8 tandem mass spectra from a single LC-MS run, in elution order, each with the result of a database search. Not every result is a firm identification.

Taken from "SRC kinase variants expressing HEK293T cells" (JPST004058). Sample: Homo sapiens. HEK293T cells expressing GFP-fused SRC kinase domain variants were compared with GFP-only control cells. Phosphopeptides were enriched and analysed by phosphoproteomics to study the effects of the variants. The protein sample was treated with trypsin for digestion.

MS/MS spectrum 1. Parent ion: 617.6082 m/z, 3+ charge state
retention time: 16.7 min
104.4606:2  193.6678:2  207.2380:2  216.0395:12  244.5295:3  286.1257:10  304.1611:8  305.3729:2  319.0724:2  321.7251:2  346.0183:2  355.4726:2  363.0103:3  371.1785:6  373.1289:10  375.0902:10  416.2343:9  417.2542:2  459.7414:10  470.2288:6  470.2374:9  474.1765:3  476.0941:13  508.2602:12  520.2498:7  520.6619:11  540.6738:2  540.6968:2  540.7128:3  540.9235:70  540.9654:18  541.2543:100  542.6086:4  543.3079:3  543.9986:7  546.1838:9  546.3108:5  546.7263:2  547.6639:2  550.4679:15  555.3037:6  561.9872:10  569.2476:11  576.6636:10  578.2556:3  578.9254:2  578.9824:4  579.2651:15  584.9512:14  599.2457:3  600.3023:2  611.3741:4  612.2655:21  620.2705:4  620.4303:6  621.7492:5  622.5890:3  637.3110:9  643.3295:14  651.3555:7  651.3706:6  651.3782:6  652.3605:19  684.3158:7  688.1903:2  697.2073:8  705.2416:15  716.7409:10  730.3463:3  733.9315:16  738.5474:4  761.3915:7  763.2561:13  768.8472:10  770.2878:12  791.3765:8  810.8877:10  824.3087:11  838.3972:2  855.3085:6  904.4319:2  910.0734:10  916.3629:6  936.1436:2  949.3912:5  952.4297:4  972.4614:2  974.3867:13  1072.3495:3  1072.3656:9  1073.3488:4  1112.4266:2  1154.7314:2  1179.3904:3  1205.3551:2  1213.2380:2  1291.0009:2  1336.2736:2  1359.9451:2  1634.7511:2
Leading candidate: DDPRDETY[+79.9663]KPHLER
Reliability: 85%
Also possible: DDPRDET[+79.9663]YKPHLER, 5%
The peaks do not settle the modification site.
PTMs: phosphorylation on Y8
Protein: E3 ubiquitin-protein ligase ZFP91 (ZFP91, Q96JP5)
Species: Homo sapiens
Fragment annotation for the first candidate:
304.1611 y2
540.9235 y12 3+
541.2543 y12 3+ M+1
579.2651 y13 3+
584.9512 precursor-H3PO4 3+
599.2457 b5
651.3555 y5
684.3158 y10 2+
810.8877 y12 2+
1072.3656 b8

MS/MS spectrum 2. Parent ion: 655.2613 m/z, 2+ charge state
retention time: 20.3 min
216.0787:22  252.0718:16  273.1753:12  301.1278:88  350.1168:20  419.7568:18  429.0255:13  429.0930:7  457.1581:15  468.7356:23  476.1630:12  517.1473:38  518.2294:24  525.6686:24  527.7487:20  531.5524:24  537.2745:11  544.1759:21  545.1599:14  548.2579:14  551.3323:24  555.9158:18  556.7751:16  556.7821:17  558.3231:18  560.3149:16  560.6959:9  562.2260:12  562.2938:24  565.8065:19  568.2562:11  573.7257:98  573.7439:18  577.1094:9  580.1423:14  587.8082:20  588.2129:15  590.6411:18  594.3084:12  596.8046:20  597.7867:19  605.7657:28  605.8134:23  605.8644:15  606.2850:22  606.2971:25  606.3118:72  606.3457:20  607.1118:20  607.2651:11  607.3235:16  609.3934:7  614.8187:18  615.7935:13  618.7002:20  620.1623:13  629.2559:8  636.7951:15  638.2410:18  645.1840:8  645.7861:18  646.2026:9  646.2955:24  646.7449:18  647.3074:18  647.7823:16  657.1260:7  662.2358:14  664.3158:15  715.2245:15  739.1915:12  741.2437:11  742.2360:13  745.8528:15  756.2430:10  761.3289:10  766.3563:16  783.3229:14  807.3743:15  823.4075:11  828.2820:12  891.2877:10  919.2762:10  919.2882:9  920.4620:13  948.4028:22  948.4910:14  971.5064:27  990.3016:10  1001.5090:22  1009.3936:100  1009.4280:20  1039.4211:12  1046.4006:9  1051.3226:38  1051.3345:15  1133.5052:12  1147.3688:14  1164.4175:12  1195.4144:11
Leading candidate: YHY[+79.9663]TNC[+57.0215]MIK
Reliability: 95%
PTMs: phosphorylation on Y3 and carbamidomethylation on C6
Protein: Intraflagellar transport protein 81 homolog (IFT81, Q8WYA0)
Species: Homo sapiens
Fragment annotation:
301.1278 b2
517.1473 b7-NH3 2+
525.6686 b7 2+
573.7257 y8 2+
646.7449 precursor-NH3 2+
741.2437 b5-H2O
766.3563 y6
891.2877 a6
919.2762 b6
1009.3936 y7

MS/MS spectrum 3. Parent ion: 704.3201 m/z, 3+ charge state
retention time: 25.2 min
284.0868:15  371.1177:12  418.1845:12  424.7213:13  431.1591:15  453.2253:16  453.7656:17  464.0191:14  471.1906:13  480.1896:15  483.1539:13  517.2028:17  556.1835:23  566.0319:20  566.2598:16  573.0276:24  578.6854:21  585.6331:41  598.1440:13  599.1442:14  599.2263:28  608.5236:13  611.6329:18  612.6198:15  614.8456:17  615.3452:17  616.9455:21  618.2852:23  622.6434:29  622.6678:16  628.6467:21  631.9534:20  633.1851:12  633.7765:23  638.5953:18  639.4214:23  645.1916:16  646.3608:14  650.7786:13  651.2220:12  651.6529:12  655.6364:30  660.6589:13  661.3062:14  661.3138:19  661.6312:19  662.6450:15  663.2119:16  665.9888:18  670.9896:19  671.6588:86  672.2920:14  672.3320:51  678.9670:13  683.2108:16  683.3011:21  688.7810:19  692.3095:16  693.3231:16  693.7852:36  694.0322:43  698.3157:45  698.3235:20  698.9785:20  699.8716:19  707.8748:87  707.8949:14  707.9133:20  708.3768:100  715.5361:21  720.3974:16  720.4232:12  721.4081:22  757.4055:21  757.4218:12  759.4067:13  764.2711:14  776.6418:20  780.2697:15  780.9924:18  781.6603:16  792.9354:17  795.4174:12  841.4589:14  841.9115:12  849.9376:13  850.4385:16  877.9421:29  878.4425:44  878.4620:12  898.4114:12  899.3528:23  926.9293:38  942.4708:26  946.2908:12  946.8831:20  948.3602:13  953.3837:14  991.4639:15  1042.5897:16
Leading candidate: [+42.0106]-SEGDS[+79.9663]VGESVHGKPSVVYR
Reliability: 90%
PTMs: acetylation on the N-terminus and phosphorylation on S5
Protein: Protein RER1 (RER1, O15258)
Species: Homo sapiens
Fragment annotation:
598.1440 b5
599.2263 b6-H3PO4
614.8456 y11 2+
615.3452 y11 2+ M+1
661.3062 y18 3+
671.6588 precursor-H3PO4 3+
698.3157 precursor-H2O 3+
707.8748 y13 2+
708.3768 y13 2+ M+1
720.3974 y6
757.4055 y14 2+
877.9421 y17-H3PO4 2+
878.4425 y17-H3PO4 2+ M+1
898.4114 y16 2+
926.9293 y17 2+
942.4708 y18-H3PO4 2+
991.4639 y18 2+
1042.5897 y9

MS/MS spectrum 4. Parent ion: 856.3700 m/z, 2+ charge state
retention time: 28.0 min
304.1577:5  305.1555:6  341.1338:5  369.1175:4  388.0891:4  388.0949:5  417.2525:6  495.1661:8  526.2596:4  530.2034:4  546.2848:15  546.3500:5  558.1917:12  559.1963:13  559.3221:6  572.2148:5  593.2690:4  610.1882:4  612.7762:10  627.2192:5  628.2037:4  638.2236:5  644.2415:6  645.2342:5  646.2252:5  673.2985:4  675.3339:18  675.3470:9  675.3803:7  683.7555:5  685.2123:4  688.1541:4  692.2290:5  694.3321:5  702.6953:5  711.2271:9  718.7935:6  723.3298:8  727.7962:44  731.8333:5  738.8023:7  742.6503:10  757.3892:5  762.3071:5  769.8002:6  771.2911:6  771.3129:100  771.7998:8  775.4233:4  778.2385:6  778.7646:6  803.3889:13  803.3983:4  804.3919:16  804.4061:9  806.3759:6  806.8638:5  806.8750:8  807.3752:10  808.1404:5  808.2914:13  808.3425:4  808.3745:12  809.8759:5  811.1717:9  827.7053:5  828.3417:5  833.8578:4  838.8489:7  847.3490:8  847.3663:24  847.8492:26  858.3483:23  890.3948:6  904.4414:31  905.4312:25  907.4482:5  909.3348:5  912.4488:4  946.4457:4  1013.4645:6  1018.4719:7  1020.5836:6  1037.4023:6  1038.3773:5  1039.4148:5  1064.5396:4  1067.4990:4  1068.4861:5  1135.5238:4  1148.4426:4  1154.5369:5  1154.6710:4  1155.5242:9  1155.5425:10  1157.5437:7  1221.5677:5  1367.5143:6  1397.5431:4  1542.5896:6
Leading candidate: GISGY[+79.9663]SYTQEELER
Reliability: 99%
PTMs: phosphorylation on Y5
Protein: Intraflagellar transport protein 81 homolog (IFT81, Q8WYA0)
Species: Homo sapiens
Fragment annotation:
304.1577 y2
388.0891 int SGY[+79.9663]
417.2525 y3
530.2034 a5
546.2848 y4
558.1917 b5
627.2192 b6-H2O
645.2342 b6
675.3339 y5
718.7935 y11-H2O 2+
727.7962 y11 2+
762.3071 y12-H2O 2+
771.3129 y12 2+
803.3889 y6
807.3752 precursor-H3PO4 2+
808.2914 b7
847.3663 precursor-H2O 2+
847.8492 precursor-NH3 2+
904.4414 y7
909.3348 b8
1037.4023 b9
1067.4990 y8
1148.4426 b10-H2O
1154.5369 y9
1397.5431 y10

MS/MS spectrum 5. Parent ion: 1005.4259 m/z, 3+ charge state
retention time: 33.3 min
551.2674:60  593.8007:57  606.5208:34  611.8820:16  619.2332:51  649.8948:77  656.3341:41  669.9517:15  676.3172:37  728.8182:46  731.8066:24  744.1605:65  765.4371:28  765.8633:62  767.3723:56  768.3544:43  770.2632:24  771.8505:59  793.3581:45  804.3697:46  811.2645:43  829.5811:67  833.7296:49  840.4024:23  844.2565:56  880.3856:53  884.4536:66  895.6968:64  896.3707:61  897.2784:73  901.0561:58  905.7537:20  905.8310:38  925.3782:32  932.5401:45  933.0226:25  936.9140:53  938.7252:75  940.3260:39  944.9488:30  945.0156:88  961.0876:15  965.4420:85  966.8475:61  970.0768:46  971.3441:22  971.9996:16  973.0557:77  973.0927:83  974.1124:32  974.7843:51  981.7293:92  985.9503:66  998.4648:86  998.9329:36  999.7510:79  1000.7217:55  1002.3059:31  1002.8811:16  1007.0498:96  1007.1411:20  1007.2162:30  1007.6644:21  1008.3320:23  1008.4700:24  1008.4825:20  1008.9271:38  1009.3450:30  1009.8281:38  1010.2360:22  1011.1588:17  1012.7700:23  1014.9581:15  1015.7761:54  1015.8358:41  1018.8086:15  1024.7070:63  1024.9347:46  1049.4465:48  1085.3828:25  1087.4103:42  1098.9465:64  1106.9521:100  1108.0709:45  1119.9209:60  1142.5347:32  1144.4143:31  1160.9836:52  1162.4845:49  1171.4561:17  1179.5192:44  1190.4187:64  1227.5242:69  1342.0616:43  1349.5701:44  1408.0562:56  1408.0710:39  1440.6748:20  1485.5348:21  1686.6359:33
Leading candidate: TVMDGGLES[+79.9663]DGPNMTENGLEDESRPQR
Reliability: 50%
Also possible: T[+79.9663]VMDGGLESDGPNMTENGLEDESRPQR, 5%
The peaks do not settle the modification site.
Fragment annotation for the first candidate:
593.8007 y10 2+
765.8633 y13 2+
936.9140 y16 2+
938.7252 y25 3+
965.4420 y17 2+
998.4648 y8-H2O
999.7510 precursor-NH3 3+
1085.3828 b10
1227.5242 y21 2+
1342.0616 y24 2+

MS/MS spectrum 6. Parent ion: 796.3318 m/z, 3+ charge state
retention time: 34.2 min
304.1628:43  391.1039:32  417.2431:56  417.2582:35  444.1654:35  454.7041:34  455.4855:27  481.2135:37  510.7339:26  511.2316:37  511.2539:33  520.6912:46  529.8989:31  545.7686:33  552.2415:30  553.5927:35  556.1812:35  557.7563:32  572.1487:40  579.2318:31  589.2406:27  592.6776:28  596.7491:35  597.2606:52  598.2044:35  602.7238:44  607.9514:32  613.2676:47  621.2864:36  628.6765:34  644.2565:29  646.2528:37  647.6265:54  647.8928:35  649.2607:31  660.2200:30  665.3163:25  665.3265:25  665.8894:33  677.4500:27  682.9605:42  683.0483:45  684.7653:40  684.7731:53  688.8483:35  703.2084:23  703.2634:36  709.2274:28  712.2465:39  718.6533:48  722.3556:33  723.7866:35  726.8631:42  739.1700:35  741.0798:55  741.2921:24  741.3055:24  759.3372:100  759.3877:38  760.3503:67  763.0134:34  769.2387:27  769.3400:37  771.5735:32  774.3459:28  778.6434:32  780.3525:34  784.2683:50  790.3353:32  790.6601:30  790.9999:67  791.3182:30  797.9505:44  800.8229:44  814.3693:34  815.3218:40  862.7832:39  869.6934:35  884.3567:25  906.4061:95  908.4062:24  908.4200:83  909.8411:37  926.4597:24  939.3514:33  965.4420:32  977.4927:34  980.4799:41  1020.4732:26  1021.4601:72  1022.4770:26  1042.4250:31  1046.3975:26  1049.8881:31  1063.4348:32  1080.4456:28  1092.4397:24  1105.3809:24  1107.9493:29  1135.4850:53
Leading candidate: ADEHVIDQGDDGDNFY[+79.9663]VIER
Reliability: 99%
PTMs: phosphorylation on Y16
Protein: cAMP-dependent protein kinase type II-alpha regulatory subunit (PRKAR2A, P13861)
Species: Homo sapiens
Fragment annotation:
304.1628 y2
417.2431 y3
454.7041 b8 2+
510.7339 y7 2+
552.2415 b5
589.2406 b11-H2O 2+
596.7491 y9 2+
665.3265 b6
703.2634 y11-NH3 2+
741.2921 b14 2+
759.3372 y5
780.3525 b7
790.3353 precursor-H2O 3+
790.6601 precursor-NH3 3+
790.9999 precursor-NH3 3+ M+1
906.4061 y6
908.4062 b8
965.4420 b9
1020.4732 y7
1042.4250 b18 2+
1063.4348 b10-NH3
1080.4456 b10
1092.4397 y18-NH3 2+
1135.4850 y8

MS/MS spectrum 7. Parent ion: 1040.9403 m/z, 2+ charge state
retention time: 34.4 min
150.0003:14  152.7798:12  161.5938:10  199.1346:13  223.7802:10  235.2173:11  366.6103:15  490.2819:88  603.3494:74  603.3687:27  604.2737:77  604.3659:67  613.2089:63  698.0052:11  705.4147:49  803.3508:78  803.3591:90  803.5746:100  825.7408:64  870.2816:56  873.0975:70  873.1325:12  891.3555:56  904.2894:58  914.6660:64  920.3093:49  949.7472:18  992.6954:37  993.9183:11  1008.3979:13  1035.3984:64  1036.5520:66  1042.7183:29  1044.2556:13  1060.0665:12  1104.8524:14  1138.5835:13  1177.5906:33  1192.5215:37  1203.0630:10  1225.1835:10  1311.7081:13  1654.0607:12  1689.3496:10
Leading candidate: LDC[+57.0215]SQGY[+79.9663]TEENTIFAPR
Reliability: 90%
PTMs: carbamidomethylation on C3 and phosphorylation on Y7
Protein: Protein PBDC1 (PBDC1, Q9BVG4)
Species: Homo sapiens
Fragment annotation:
490.2819 y4
603.3687 y5
803.3508 y13 2+
904.2894 b7
1177.5906 y10

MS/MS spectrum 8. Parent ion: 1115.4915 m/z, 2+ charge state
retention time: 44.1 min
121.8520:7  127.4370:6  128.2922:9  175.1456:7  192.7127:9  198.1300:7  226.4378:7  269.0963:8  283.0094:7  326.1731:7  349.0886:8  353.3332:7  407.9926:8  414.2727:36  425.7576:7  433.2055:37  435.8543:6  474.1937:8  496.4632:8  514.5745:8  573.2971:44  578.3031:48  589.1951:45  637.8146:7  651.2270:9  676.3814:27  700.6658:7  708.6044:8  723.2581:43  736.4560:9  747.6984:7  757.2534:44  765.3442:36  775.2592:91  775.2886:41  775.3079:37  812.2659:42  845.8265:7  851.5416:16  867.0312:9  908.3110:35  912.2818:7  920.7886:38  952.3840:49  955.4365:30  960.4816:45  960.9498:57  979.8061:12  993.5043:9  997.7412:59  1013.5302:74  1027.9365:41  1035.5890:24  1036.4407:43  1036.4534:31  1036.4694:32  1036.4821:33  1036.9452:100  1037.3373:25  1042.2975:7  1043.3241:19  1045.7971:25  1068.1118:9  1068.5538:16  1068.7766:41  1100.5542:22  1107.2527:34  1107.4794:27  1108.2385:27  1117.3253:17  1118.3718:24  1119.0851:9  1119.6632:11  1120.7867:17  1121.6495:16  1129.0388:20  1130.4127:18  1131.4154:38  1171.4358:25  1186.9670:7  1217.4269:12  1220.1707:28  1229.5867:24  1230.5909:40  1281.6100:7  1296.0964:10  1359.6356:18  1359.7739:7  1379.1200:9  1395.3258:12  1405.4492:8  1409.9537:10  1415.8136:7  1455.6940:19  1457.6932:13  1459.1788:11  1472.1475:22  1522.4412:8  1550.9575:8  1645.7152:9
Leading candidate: SAPY[+79.9663]EFPEESPIEQLEER
Reliability: 90%
PTMs: phosphorylation on Y4
Protein: AMP deaminase 2 (AMPD2, Q01433)
Species: Homo sapiens
Fragment annotation:
433.2055 y3
757.2534 b6-H2O
775.2592 b6
1013.5302 y8
1027.9365 y16-NH3 2+
1036.4534 y16 2+
1100.5542 y9
1130.4127 b9
1217.4269 b10
1229.5867 y10
1455.6940 y12